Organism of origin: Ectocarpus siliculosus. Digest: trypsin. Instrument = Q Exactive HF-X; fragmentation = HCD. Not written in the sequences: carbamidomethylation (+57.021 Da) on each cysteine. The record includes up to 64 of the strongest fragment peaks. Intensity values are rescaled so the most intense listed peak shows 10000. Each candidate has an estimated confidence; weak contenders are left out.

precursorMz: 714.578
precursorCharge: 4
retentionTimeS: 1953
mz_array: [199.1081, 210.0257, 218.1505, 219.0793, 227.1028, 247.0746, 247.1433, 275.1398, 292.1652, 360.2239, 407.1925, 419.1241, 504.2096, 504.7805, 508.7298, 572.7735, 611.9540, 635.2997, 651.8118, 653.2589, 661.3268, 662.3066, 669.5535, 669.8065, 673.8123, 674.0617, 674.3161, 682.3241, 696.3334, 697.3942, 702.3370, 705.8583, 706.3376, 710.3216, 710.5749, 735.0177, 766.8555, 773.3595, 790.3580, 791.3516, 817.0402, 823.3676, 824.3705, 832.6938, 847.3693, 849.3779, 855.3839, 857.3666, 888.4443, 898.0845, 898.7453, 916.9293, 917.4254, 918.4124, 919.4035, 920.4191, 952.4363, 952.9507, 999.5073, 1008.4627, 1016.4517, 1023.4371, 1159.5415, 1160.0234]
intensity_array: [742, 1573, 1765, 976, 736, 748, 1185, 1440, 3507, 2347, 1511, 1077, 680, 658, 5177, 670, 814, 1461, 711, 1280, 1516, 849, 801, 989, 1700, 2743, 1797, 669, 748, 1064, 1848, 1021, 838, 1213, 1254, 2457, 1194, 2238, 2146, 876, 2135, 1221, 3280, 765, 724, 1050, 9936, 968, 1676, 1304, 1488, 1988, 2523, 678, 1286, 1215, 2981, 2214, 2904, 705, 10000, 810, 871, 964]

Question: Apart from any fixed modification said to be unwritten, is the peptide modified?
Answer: No, none to report.

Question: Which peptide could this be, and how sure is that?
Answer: YKDMDGLEAGKDETGTKPEEGEDAAAK - 99%

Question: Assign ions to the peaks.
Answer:
mz,ion
199.1081,int(PE-CO)
218.1505,y2
219.0793,int(DM-CO)
227.1028,int(PE)
247.0746,int(DM)
275.1398,b2-NH3
292.1652,b2
360.2239,y4
407.1925,b3
419.1241,int(DMDG)
508.7298,y10 2+
572.7735,y11 2+
635.2997,y19 3+
651.8118,y13 2+
653.2589,b5
673.8123,y26 4+
674.0617,y26 4+ iso1
674.3161,y26 4+ iso2
702.3370,y14 2+
710.3216,precursor-NH3 4+
710.5749,precursor-NH3 4+ iso1
735.0177,y22 3+
766.8555,y15 2+
773.3595,y23 3+
790.3580,y8
817.0402,y24 3+
823.3676,b7
824.3705,y16 2+
832.6938,b23 3+
847.3693,b16-H2O 2+
855.3839,y25 3+
898.0845,y26 3+
916.9293,y18 2+
917.4254,y18 2+ iso1
919.4035,y9
920.4191,b17 2+
952.4363,y19 2+
1008.4627,y20-NH3 2+
1016.4517,y10
1023.4371,b9
1159.5415,y23 2+